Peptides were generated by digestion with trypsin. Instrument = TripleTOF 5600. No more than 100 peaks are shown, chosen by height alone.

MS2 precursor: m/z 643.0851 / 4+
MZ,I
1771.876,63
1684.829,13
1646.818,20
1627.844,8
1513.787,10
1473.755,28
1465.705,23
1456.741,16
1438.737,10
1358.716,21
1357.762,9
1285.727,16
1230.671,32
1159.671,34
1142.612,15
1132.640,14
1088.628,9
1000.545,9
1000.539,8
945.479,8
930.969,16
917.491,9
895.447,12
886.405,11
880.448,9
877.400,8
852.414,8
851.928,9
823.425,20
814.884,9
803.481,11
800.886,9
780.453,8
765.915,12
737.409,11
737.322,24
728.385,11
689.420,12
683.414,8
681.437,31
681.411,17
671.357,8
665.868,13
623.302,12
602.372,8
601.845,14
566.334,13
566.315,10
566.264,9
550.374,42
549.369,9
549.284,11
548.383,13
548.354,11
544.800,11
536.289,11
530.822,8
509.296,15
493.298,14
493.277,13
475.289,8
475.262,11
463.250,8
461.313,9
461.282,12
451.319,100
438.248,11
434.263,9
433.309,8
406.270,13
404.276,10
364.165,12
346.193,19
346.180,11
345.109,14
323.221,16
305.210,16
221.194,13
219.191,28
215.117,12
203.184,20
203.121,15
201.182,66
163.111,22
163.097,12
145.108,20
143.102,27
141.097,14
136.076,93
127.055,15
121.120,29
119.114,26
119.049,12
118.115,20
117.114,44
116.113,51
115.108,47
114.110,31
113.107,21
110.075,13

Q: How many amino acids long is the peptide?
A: 19 residues long.

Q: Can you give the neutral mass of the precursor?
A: 2568.311 Da, obtained as 4 × (m/z − 1.00728).

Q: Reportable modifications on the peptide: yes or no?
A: Yes, namely an iTRAQ 8-plex tag on the N-terminus, deamidation on N13 and an iTRAQ 8-plex tag on K19.

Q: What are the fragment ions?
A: 113.107 (reporter ion), 114.110 (reporter ion), 115.108 (reporter ion), 116.113 (reporter ion), 117.114 (reporter ion), 118.115 (reporter ion), 119.114 (reporter ion), 121.120 (reporter ion), 433.309 (y1-H2O), 434.263 (y5²⁺), 438.248 (b4²⁺), 451.319 (y1), 461.313 (b1), 509.296 (b6²⁺), 536.289 (b7-NH3²⁺), 544.800 (b7²⁺), 549.284 (b13³⁺), 671.357 (b10-NH3²⁺), 681.437 (y3), 728.385 (b11-H2O²⁺), 765.915 (b12²⁺), 814.884 (b13-NH3²⁺), 823.425 (b13²⁺), 851.928 (b14²⁺), 895.447 (b15²⁺), 1000.545 (b6-NH3), 1088.628 (b7), 1142.612 (b8-NH3), 1159.671 (b8), 1230.671 (b9), 1456.741 (b11-NH3), 1473.755 (b11), 1513.787 (b12-NH3), 1627.844 (b13-H2O), 1684.829 (b14-H2O), 1771.876 (b15-H2O)

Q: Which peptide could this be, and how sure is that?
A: [iTRAQ8plex]-RREEAAAAAQDGN[Deamidated]GSVMVK[iTRAQ8plex]
Reliability: 95%